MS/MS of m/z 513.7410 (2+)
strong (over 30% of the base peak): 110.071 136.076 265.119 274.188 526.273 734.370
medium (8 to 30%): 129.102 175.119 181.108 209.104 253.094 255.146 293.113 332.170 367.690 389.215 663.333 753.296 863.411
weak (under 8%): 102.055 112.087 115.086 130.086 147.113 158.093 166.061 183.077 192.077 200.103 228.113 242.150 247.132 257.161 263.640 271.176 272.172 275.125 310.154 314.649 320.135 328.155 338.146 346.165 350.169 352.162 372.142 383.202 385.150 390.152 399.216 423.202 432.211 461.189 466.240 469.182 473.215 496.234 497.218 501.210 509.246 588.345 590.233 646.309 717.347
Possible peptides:
- YEAHHDVR (0.99)
Elemental formula: C44H63N15O14
Calculated mass: 1025.4679 Da
Precursor error: -0.4 ppm
Backbone bonds with an ion: 7 of 7
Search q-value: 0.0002
Observed mass: 1025.467 Da
Order not shown by the fragments: none
Annotated peaks: Imm-E 102.055; Imm-H 110.071; Imm-R-17 112.087; Imm-Y 136.076; y1-17 158.093; y1 175.119; int AH-28 181.108; int AH 209.104; int HH-28 247.132; int HD 253.094; y2-17 257.161; y4(2+) 263.640; a2 265.119; y2 274.188; int HH 275.125; b2 293.113; int EAH-18 320.135; y5(2+) 332.170; int EAH 338.146; int AHH 346.165; int HDV 352.162; y6(2+) 367.690; y3 389.215; int HHD 390.152; y7-18(2+) 423.202; y7(2+) 432.211; int AHHD 461.189; a4 473.215; b4 501.210; y4-17 509.246; y4 526.273; y5-17 646.309; y5 663.333; y6-17 717.347; y6 734.370; b6 753.296; y7 863.411

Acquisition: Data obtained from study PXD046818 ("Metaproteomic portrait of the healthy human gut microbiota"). Sample conditions: organism: human gut metagenome; material: feces; clinical group: healthy. Cleaved with trypsin. Fragmentation was carried out by HCD, with orbitrap as the instrument.